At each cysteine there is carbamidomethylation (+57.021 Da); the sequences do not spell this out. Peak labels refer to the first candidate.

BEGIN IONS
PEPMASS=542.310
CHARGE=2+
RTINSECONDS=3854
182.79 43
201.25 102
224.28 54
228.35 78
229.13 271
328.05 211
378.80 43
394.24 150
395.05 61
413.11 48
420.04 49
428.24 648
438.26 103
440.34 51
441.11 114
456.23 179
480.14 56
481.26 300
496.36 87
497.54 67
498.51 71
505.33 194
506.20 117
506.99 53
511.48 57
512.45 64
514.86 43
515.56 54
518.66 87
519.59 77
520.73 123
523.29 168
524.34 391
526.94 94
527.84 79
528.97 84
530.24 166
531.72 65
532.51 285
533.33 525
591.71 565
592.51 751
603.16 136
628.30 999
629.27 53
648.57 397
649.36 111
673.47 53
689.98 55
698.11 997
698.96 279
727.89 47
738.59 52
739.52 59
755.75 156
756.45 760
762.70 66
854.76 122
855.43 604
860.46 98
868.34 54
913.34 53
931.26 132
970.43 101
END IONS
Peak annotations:
y2 224.28
y4 394.24
y5 481.26
y6 628.30
y7 756.45
y7^2 378.80
y8 855.43
y9 970.43
b2 229.13
b3 328.05
b4 456.23
b5 603.16
b8 860.46
b9 931.26
b4-H2O 438.26
b9-H2O 913.34
a2 201.25
y8^2 or a4 428.24
parent-H2O^2 533.33
y6 M+1 629.27
Leading candidate: LDVQFSGLAK[+6.0201] (secure)
Matched intensity: 45%
Taxon: Mus musculus
Order taken from the database: G7-L8

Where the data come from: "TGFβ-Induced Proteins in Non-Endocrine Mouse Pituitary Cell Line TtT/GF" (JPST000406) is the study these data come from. This sample is of Mus musculus origin. Experimental condition: strain: TtT/GF; material: cultured cells; silac mix: vehicle (light) and TGFβ (heavy); fraction: fraction 8. The proteins had been digested by trypsin. Data acquired on LTQ Orbitrap. Fragments were measured at unit resolution, so match them within 0.5 m/z.